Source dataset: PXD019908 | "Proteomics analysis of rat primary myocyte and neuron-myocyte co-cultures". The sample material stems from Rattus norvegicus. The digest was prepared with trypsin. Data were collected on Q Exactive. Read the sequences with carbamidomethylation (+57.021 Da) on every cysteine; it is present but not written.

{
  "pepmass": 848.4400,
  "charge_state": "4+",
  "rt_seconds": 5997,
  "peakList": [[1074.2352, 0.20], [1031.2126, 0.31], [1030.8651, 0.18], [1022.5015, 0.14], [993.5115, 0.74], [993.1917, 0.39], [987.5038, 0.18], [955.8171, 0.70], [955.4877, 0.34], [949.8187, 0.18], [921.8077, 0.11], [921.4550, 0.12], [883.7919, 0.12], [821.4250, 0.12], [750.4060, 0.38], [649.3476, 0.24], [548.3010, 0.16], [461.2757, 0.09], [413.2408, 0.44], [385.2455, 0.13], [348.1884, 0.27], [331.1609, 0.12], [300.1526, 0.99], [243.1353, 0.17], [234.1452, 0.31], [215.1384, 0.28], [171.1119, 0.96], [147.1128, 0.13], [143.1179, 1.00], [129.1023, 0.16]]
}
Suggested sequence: GLEILTDMSRPVQLSDRETLLNSATTSLNSK isolated at M+1
Assignment confidence: moderate
Other candidates: GLEILTDMSRPVQ[+0.9840]LSDRETLLNSATTSLNSK, very weak; GLEILTDMSRPVQLSDRETLLN[+0.9840]SATTSLNSK, very weak
Organism: Rattus norvegicus
Peak annotations (first sequence):
| m/z | ion |
|---|---|
| 147.11 | y1+ |
| 234.15 | y2+ |
| 348.19 | y3+ |
| 461.28 | y4+ |
| 548.30 | y5+ |
| 649.35 | y6+ |
| 750.41 | y7+ |
| 821.43 | y8+ |
| 1022.50 | y10+ |
| 921.81 | y25+++ |
| 955.49 | y26+++ |
| 993.19 | y27+++ |
| 1030.87 | y28+++ |
| 171.11 | b2+ |
| 300.15 | b3+ |
| 413.24 | b4+ |
| 129.10 | y1-H2O+ |
| 331.16 | y3-NH3+ |
| 143.12 | a2+ |
| 385.25 | a4+ |
| 215.14 | internal-LT |
| 243.14 | internal-LE |
| 955.82 | y26+++ iso1 |